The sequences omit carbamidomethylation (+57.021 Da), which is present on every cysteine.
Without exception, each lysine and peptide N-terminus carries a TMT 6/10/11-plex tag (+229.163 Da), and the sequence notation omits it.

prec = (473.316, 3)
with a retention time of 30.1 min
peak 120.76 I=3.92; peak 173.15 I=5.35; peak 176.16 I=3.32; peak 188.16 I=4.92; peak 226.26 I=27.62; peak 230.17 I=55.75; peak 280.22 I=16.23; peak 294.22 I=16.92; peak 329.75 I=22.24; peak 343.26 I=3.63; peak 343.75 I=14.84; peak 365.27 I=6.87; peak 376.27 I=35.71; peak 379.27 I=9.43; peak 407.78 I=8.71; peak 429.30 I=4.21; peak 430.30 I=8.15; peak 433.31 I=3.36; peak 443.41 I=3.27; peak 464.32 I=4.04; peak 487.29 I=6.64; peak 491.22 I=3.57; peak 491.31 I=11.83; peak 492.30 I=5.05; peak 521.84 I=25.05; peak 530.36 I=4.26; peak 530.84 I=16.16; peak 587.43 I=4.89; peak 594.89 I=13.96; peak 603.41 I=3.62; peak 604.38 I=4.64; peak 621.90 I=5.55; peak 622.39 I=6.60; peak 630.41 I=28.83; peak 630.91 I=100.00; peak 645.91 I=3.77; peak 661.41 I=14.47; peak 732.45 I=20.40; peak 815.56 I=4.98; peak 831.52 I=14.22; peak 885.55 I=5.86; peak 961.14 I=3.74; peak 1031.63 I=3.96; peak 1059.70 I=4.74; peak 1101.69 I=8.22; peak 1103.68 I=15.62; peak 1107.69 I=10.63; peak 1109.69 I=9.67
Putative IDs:
1. KVAGLDK, 0.99
Mods: only the fixed ones
Matched intensity: 39%
Bonds covered: 6 of 6
From protein: Mitochondrial ornithine transporter 1 (SLC25A15, Q9Y619)
Protein's organism: Homo sapiens
Order taken from the database: none
Annotation: tag ion 230.17, b1²⁺ 294.22, b2²⁺ 343.75, y1 376.27, b3²⁺ 379.27, b4²⁺ 407.78, b5²⁺ 464.32, y2 491.31, b6²⁺ 521.84, b1 587.43, y3 604.38, y4 661.41, y5 732.45, y6 831.52

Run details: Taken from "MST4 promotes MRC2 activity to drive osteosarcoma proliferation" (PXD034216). Sample from Homo sapiens. Peptides were produced with trypsin as the protease. Acquisition: HCD on Orbitrap Fusion.